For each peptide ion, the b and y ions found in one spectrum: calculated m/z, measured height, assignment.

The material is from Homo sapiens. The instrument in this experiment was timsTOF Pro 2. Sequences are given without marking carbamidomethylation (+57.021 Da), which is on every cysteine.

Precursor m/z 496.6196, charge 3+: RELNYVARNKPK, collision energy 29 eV
peak 257.143 992 <b4++>
peak 399.235 727 <b3>
peak 513.278 683 <b4>
peak 558.799 492 <b9++>
peak 622.847 852 <b10++>
peak 666.375 441 <y11++>
peak 671.373 624 <b11++>
peak 676.341 984 <b5>
peak 713.442 999 <y6>
peak 812.510 316 <y7>
peak 975.573 521 <y8>

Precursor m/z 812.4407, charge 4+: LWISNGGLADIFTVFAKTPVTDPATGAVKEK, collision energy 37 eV
peak 300.171 999 <b2>
peak 413.255 326 <b3>
peak 450.761 636 <y9++>
peak 500.287 126 <b4>
peak 508.275 520 <y10++>
peak 558.798 583 <y11++>
peak 614.330 436 <b5>
peak 631.377 426 <y6>
peak 656.859 736 <y13++>
peak 707.383 631 <y14++>
peak 728.373 410 <b7>
peak 732.425 431 <y7>
peak 771.430 279 <y15++>
peak 803.462 168 <y8>
peak 806.949 473 <y16++>
peak 841.457 226 <b8>
peak 880.483 520 <y17++>
peak 900.515 526 <y9>
peak 912.494 168 <b9>
peak 917.499 747 <b17++>
peak 930.017 373 <y18++>
peak 968.022 289 <b18++>
peak 980.541 326 <y19++>
peak 1015.542 442 <y10>
peak 1016.549 258 <b19++>
peak 1027.521 142 <b10>
peak 1054.075 673 <y20++>
peak 1116.589 431 <y11>
peak 1116.607 268 <b21++>
peak 1168.131 936 <y22++>
peak 1203.649 373 <y23++>
peak 1287.673 315 <b12>
peak 1288.702 662 <y25++>
peak 1312.711 583 <y13>
peak 1374.234 321 <y27++>
peak 1388.721 479 <b13>
peak 1413.758 368 <y14>
peak 1612.891 373 <y16>

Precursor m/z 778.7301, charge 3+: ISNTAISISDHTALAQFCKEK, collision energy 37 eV
peak 416.214 205 <b4>
peak 487.251 407 <b5>
peak 598.311 305 <y10++>
peak 600.335 263 <b6>
peak 656.331 129 <b13++>
peak 687.367 224 <b7>
peak 711.349 49 <y5>
peak 724.354 234 <y12++>
peak 767.870 231 <y13++>
peak 824.412 244 <y14++>
peak 839.408 297 <y6>
peak 867.928 999 <y15++>
peak 910.445 146 <y7>
peak 924.470 414 <y16++>
peak 959.988 443 <y17++>
peak 1010.512 234 <y18++>
peak 1023.529 85 <y8>
peak 1067.533 263 <y19++>
peak 1094.566 195 <y9>
peak 1111.050 324 <y20++>
peak 1195.614 93 <y10>
peak 1311.654 151 <b13>

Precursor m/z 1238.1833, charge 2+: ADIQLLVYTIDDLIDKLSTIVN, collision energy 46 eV
peak 428.214 589 <b4>
peak 533.293 427 <y5>
peak 541.298 999 <b5>
peak 646.377 632 <y6>
peak 654.382 615 <b6>
peak 753.451 734 <b7>
peak 774.472 580 <y7>
peak 889.499 589 <y8>
peak 1115.667 230 <y10>
peak 1230.694 640 <y11>
peak 1345.721 401 <y12>
peak 1559.853 316 <y14>

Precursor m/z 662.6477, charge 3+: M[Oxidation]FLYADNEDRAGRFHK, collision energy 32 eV
peak 295.111 401 <b2>
peak 408.195 273 <b3>
peak 436.254 529 <y7++>
peak 493.768 376 <y8++>
peak 571.258 389 <b4>
peak 615.310 922 <y10++>
peak 642.296 47 <b5>
peak 672.824 645 <y11++>
peak 708.342 743 <y12++>
peak 715.400 418 <y6>
peak 789.874 713 <y13++>
peak 846.416 999 <y14++>
peak 851.886 384 <b14++>
peak 919.950 491 <y15++>

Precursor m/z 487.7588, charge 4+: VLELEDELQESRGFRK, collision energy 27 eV
peak 342.202 530 <b3>
peak 375.722 624 <y6++>
peak 440.243 541 <y7++>
peak 455.286 497 <b4>
peak 504.273 999 <y8++>
peak 507.304 66 <y4>
peak 560.815 673 <y9++>
peak 584.329 591 <b5>
peak 625.336 668 <y10++>
peak 682.849 712 <y11++>
peak 699.356 375 <b6>
peak 747.371 364 <y12++>
peak 750.437 546 <y6>
peak 803.913 894 <y13++>
peak 828.399 309 <b7>

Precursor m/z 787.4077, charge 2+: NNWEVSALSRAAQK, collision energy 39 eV
peak 346.208 999 <y3>
peak 415.172 769 <b3>
peak 544.215 939 <b4>
peak 573.347 250 <y5>
peak 643.283 669 <b5>
peak 660.379 839 <y6>
peak 730.315 569 <b6>
peak 773.463 519 <y7>
peak 844.500 679 <y8>
peak 931.532 500 <y9>
peak 1030.600 869 <y10>
peak 1159.643 490 <y11>
peak 1228.607 669 <b11>
peak 1299.644 460 <b12>
peak 1345.722 559 <y12>

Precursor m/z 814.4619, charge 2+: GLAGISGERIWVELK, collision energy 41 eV
peak 260.197 705 <y2>
peak 299.171 999 <b4>
peak 412.255 811 <b5>
peak 674.387 764 <y5>
peak 685.352 670 <b8>
peak 787.471 247 <y6>
peak 943.572 681 <y7>
peak 954.537 835 <b10>
peak 1129.636 858 <y9>
peak 1140.616 823 <b11>
peak 1216.668 858 <y10>
peak 1368.727 282 <b13>
peak 1457.811 129 <y13>